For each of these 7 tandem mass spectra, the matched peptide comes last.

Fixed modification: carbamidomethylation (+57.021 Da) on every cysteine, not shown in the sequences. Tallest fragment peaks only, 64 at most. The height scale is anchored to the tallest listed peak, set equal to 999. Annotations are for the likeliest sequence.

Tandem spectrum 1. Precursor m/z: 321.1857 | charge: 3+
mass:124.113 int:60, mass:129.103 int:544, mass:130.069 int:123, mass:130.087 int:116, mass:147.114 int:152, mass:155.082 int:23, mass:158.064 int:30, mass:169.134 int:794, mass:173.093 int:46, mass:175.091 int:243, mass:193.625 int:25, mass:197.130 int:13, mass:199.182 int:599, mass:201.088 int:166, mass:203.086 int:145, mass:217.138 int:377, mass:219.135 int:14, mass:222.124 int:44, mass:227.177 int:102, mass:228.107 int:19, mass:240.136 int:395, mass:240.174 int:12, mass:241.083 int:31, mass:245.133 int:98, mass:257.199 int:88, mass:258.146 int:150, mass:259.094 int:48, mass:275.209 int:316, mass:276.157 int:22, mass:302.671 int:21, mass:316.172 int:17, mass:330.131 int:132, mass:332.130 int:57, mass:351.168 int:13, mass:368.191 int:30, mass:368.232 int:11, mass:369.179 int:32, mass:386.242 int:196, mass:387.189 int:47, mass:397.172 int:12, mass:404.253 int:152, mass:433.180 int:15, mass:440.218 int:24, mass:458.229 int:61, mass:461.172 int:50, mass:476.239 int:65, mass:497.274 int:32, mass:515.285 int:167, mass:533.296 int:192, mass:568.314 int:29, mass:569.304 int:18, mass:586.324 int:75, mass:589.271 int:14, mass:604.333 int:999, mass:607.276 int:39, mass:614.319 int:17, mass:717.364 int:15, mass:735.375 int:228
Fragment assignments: 604.333: y5+, 199.182: a2+, 129.103: y1-H2O+, 217.138: int(LM-CO), 275.209: y2+, 175.091: int(MA-CO), 735.375: y6+, 386.242: y3-H2O+, 533.296: y4+, 515.285: y4-H2O+, 201.088: int(AE), 404.253: y3+, 147.114: y1+, 258.146: y4-H2O++, 203.086: int(MA), 330.131: int(AEE), 130.087: y1-NH3+, 227.177: b2+, 245.133: int(LM), 257.199: y2-H2O+, 586.324: y5-H2O+, 458.229: int(AEEK), 332.130: int(MAE), 461.172: int(MAEE), 259.094: int(EE), 387.189: int(EEK), 173.093: int(AE-CO), 369.179: int(EEK-H2O), 241.083: int(EE-H2O), 368.191: y6++, 193.625: y3-H2O++, 302.671: y5++, 316.172: int(LMA), 717.364: y6-H2O+
Best candidate: LLMAEEKK (confidence 90%); alternatively LIMAEEKK (confidence 10%)
These differ only by I and L, which have the same mass.
Chemical formula: C42H76N10O13S; Explained intensity: 76%; Residues the ladder does not order: none

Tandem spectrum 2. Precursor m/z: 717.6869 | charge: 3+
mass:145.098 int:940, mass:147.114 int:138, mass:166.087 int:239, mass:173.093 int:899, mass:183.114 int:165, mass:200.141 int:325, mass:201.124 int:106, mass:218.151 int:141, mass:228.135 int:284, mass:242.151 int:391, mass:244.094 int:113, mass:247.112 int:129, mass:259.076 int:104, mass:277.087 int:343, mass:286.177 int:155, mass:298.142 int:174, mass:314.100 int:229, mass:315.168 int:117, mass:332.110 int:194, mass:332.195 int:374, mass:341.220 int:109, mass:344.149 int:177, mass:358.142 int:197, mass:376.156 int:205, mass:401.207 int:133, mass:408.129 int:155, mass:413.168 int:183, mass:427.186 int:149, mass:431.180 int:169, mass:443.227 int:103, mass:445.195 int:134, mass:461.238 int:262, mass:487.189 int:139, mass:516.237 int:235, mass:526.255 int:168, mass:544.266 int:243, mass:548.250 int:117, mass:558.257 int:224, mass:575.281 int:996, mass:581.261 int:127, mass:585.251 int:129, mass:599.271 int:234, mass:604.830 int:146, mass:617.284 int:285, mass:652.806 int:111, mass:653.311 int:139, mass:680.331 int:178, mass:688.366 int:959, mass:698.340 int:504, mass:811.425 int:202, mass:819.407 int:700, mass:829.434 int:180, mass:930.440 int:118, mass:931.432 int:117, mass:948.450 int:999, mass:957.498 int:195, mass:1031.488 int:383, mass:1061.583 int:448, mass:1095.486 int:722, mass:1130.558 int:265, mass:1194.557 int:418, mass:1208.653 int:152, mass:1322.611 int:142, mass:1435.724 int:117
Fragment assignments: 948.450: y8+, 575.281: y5+, 688.366: y6+, 145.098: a2+, 173.093: b2+, 1095.486: y9+, 819.407: y7+, 698.340: b7-H2O+, 1194.557: y10+, 242.151: int(LQ), 1031.488: y9-CH4SO+, 332.195: y3+, 277.087: int(M(ox)E), 200.141: y2-H2O+, 617.284: b6+, 228.135: int(QV), 1130.558: y10-CH4SO+, 461.238: y4+, 516.237: b5+, 599.271: b6-H2O+, 314.100: int(DDT-H2O), 558.257: y5-NH3+, 376.156: int(VM(ox)E), 811.425: b8-H2O+, 957.498: b9+, 332.110: int(DDT), 829.434: b8+, 344.149: int(LDD), 431.180: int(DDTV), 408.129: int(M(ox)EM), 286.177: b3+, 1322.611: y11+, 218.151: y2+, 653.311: y11-H2O++ isotope, 147.114: y1+, 445.195: int(LDDT), 401.207: b4+, 247.112: int(VM(ox)), 930.440: y8-H2O+, 315.168: y3-NH3+, 931.432: y8-NH3+, 548.250: y9++, 244.094: int(NE), 652.806: y11-H2O++, 341.220: int(VLQ), 201.124: y2-NH3+, 259.076: int(M(ox)E-H2O), 443.227: y4-H2O+
Best candidate: TALDDTVLQVM(ox)EMINENAK (confidence 99%)
Chemical formula: C89H151N23O34S2; Explained intensity: 83%; Protein match: Chondroitin sulfate synthase 3 (CHSY3, Q70JA7); Location: 493-511; Residues the ladder does not order: T1-A2, V7-L8

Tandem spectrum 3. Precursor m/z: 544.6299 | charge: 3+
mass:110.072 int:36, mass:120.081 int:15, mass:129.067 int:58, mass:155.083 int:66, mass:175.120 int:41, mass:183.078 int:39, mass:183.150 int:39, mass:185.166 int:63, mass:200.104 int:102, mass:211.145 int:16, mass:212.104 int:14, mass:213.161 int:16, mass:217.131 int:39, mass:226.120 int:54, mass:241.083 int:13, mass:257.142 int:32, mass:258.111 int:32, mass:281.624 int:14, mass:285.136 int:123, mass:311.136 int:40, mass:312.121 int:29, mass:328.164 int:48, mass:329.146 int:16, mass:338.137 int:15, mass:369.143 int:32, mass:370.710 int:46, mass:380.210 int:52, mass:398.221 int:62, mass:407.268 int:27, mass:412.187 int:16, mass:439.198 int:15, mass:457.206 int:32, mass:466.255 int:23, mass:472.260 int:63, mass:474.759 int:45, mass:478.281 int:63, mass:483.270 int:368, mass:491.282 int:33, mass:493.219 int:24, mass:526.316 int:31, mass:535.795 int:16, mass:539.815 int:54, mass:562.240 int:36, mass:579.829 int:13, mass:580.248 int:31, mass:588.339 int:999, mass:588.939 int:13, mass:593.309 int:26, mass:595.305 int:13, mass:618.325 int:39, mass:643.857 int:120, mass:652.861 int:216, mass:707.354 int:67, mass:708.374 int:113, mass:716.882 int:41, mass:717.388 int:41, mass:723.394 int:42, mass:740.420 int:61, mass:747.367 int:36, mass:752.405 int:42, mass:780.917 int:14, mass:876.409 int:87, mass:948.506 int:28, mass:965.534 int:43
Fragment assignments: 588.339: y10++, 483.270: y8++, 652.861: y11++, 643.857: y11-H2O++, 708.374: y12-NH3++, 200.104: b3+, 740.420: y6+, 129.067: b2+, 539.815: y9++, 226.120: int(PQ), 328.164: b4+, 370.710: y6++, 474.759: y8-NH3++, 965.534: y8+, 723.394: y6-NH3+, 752.405: y13++, 175.120: y1+, 311.136: b4-NH3+, 183.150: int(PL-CO), 747.367: b8-NH3+, 258.111: int(QQ(deam)), 457.206: b5+, 948.506: y8-NH3+, 211.145: int(PL), 329.146: int(AQQ(deam)), 439.198: b5-H2O+, 780.917: y14++, 579.829: y10-NH3++
Best candidate: AGAQQ(deam)PLPQPQSRPR (confidence 98%)
Chemical formula: C69H114N24O22; Explained intensity: 67%; Protein match: Chondroitin sulfate synthase 3 (CHSY3, Q70JA7); Location: 57-71; Residues the ladder does not order: P8-Q9, P10-P14

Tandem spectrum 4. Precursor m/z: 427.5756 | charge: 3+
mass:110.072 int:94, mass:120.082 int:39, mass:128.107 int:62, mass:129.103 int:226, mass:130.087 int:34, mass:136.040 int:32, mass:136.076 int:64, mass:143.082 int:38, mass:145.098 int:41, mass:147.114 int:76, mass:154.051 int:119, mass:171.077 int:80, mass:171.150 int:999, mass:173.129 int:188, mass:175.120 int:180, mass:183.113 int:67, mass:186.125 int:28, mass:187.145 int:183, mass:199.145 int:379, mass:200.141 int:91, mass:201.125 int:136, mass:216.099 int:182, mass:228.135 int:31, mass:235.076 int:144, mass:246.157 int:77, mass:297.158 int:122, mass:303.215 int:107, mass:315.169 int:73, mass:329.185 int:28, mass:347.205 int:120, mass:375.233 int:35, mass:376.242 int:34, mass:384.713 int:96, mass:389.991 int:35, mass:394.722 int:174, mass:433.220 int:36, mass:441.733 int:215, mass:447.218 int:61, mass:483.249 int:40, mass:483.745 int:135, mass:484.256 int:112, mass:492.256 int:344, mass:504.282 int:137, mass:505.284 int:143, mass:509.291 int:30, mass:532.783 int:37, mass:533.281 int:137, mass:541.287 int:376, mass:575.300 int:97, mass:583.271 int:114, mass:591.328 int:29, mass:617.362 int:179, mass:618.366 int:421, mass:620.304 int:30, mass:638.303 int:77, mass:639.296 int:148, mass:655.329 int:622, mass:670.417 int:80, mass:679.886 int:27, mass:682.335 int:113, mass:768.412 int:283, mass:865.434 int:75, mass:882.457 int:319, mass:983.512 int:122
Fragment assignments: 171.150: a2+, 655.329: y6+, 199.145: b2+, 541.287: y5+, 492.256: y9++, 882.457: y8+, 768.412: y7+, 441.733: y8++, 173.129: int(VT-CO), 216.099: int(TN), 175.120: y1+, 533.281: y10-NH3++, 201.125: int(VT), 483.745: y9-NH3++, 983.512: y9+, 297.158: int(VTN-H2O), 347.205: y3+, 384.713: y7++, 110.072: imm H, 200.141: int(NL-CO), 638.303: y6-NH3+, 246.157: y2+, 865.434: y8-NH3+, 315.169: int(VTN), 183.113: int(VT-H2O), 483.249: y9-H2O++, 532.783: y10-H2O++, 433.220: y8-NH3++, 228.135: int(NL), 591.328: y11++, 329.185: int(TNL)
Best candidate: VVVTNLNGHTAR (confidence 99%)
Chemical formula: C54H93N19O17; Explained intensity: 64%; Protein match: Elongator complex protein 2 (ELP2, Q6IA86); Location: 49-60; Residues the ladder does not order: G8-H9

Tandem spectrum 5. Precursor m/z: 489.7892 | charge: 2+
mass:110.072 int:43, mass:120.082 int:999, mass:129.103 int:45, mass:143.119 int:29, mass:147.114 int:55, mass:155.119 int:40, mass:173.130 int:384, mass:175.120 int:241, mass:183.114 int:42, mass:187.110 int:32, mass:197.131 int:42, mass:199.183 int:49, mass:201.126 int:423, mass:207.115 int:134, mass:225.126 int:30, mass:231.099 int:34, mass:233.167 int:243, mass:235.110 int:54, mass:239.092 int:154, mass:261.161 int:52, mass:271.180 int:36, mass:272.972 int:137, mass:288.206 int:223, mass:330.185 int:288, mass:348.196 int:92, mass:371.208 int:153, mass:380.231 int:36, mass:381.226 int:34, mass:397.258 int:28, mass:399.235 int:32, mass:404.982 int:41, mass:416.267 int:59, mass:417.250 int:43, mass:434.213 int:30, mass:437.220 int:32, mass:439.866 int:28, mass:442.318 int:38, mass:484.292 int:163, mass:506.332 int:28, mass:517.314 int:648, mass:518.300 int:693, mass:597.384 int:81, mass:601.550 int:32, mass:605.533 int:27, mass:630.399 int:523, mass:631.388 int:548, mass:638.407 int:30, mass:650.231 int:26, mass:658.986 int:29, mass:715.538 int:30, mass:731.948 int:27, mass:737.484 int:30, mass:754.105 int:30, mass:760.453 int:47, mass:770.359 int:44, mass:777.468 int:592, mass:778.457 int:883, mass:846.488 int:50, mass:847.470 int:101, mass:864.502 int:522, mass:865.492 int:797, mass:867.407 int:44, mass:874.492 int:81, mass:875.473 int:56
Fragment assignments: 120.082: imm F, 778.457: y6+, 865.492: y7+, 518.300: y4+, 631.388: y5+, 201.126: b2+, 173.130: a2+, 330.185: b3-H2O+, 233.167: int(FL-CO), 175.120: y1+, 288.206: y2+, 207.115: int(SF-CO), 847.470: y7-H2O+, 348.196: b3+, 235.110: int(SF), 261.161: int(FL), 760.453: y6-H2O+, 417.250: y3+, 183.114: b2-H2O+, 271.180: y2-NH3+, 231.099: int(TQ(deam))
Best candidate: LSFLTQ(deam)LR (confidence 98%)
Chemical formula: C45H75N11O13; Explained intensity: 60%; Protein match: WD repeat and FYVE domain-containing protein 3 (WDFY3, Q8IZQ1); Location: 3159-3166; Residues the ladder does not order: none

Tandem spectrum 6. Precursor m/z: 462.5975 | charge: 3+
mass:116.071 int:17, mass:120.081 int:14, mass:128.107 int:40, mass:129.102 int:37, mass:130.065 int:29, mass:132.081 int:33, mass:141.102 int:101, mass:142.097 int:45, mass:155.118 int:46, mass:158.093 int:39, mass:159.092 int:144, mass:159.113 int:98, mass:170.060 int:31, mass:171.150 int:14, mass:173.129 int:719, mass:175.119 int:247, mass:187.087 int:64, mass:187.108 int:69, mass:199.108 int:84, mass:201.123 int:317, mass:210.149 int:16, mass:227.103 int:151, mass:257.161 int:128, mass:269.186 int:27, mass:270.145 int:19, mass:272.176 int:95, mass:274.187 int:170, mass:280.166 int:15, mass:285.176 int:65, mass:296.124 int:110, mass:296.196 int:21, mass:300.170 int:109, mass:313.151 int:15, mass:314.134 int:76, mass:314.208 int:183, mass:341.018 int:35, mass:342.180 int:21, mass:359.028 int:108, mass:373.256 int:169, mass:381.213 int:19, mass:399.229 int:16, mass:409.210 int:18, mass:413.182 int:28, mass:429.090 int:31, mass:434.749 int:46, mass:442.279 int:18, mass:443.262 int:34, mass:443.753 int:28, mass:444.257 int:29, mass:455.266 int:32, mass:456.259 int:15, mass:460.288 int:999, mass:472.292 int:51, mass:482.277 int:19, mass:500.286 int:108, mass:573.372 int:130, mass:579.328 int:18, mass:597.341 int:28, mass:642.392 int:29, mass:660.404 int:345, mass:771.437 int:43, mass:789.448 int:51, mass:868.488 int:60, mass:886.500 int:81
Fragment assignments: 460.288: y4+, 173.129: a2+, 660.404: y6+, 201.123: b2+, 175.119: y1+, 314.208: b3+, 274.187: y2+, 373.256: y3+, 227.103: int(PE), 159.092: imm W, 573.372: y5+, 257.161: y2-NH3+, 296.124: int(PES-H2O), 300.170: int(LW), 500.286: b4+, 159.113: int(SV-CO), 272.176: int(LW-CO), 199.108: int(PE-CO), 886.500: y8+, 314.134: int(PES), 187.108: int(SV), 868.488: y8-H2O+, 789.448: y7+, 472.292: a4+, 434.749: y8-H2O++, 771.437: y7-H2O+, 158.093: y1-NH3+, 443.262: y4-NH3+, 642.392: y6-H2O+, 444.257: y8++ isotope, 597.341: b5+, 443.753: y8++, 413.182: int(WPE), 296.196: b3-H2O+, 482.277: b4-H2O+, 579.328: b5-H2O+, 442.279: y4-H2O+
Best candidate: TVLWPESISVVR (confidence 99%)
Chemical formula: C64H104N16O18; Explained intensity: 85%; Protein match: Interleukin-4 receptor subunit alpha (IL4R, P24394); Location: 349-360; Residues the ladder does not order: T1-V2

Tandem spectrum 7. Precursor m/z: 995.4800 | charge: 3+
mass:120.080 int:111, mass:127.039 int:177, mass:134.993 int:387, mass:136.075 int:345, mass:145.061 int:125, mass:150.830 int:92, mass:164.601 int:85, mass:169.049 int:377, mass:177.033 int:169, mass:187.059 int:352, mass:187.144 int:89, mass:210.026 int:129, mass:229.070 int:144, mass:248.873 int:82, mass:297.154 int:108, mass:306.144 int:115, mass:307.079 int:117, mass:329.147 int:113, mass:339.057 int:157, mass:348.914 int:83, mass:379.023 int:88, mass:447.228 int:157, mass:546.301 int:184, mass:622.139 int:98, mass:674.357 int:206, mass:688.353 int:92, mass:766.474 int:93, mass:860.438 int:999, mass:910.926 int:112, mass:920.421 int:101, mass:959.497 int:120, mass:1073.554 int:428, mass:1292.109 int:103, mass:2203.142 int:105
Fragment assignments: 860.438: y7+, 1073.554: y9+, 136.075: imm Y, 674.357: y6+, 546.301: y5+, 447.228: y4+, 959.497: y8+, 306.144: b3+, 120.080: imm F, 297.154: int(PAQ)
Best candidate: GFTPAQFQAALDEYEELNVWQVNASR isolated at M+1 (confidence 90%)
Chemical formula: C134H195N35O43; Explained intensity: 44%; Protein match: DNA replication licensing factor MCM7 (MCM7, P33993); Location: 688-713; Residues the ladder does not order: G1-T3, P4-L17, N23-R26

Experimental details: Organism of origin: Homo sapiens. The protein sample was treated with trypsin for digestion. Fragmentation type: HCD.